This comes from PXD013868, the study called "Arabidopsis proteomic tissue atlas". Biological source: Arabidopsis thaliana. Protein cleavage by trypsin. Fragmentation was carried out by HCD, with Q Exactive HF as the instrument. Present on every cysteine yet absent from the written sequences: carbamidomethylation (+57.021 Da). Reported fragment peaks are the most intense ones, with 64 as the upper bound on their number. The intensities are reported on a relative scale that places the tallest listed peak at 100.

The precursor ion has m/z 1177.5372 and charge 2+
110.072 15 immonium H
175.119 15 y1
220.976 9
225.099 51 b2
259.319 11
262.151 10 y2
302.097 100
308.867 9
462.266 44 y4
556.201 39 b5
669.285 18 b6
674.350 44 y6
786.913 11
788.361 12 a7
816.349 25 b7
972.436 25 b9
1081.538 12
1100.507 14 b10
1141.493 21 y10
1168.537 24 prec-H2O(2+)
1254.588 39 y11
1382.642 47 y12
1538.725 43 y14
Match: HSSEDLFGVQICGSYPDTVSR
ID confidence: almost certain
Could also be: none found
Theoretical neutral mass: 2353.0645 Da
Bond coverage: 11 of 20
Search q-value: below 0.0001
Residues whose order the peaks leave open: H1-S2, S3-D5, G8-V9, C12-Y15, P16-D17, T18-V19